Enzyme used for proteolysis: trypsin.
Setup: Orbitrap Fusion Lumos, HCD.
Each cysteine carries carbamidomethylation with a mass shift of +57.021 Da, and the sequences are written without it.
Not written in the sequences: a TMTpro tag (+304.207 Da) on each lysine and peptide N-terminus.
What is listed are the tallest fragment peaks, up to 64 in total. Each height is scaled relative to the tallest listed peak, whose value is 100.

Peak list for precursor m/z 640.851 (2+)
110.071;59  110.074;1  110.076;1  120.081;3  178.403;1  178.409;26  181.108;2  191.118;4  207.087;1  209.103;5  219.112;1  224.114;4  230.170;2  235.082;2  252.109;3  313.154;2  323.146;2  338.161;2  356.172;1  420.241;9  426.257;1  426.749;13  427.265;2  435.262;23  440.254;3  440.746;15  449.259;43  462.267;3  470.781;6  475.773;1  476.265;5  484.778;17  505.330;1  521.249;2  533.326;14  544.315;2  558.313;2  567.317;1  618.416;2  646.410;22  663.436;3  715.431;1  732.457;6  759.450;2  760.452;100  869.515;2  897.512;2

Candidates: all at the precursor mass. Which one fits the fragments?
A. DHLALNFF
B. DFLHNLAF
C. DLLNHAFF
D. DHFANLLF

Answer C: DLLNHAFF. Per candidate, the matched b and y ions number 4 for A, 3 for B, 10 for C and 2 for D.

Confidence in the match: 0.99
Peak labels: 313.15 y2, 521.25 y4, 420.24 b1, 533.33 b2, 646.41 b3, 760.45 b4, 897.51 b5, 449.26 b5++, 484.78 b6++, 558.31 b7++, 440.25 b5-H2O++, 440.75 b5-NH3++, 475.77 b6-H2O++, 476.27 b6-NH3++, 505.33 a2, 618.42 a3, 732.46 a4, 869.52 a5, 181.11 internal-HA-CO, 191.12 internal-AF-CO, 209.10 internal-HA, 219.11 internal-AF, 224.11 internal-NH-CO, 252.11 internal-NH, 323.15 internal-NHA, 356.17 internal-HAF, 110.07 H immonium, 120.08 F immonium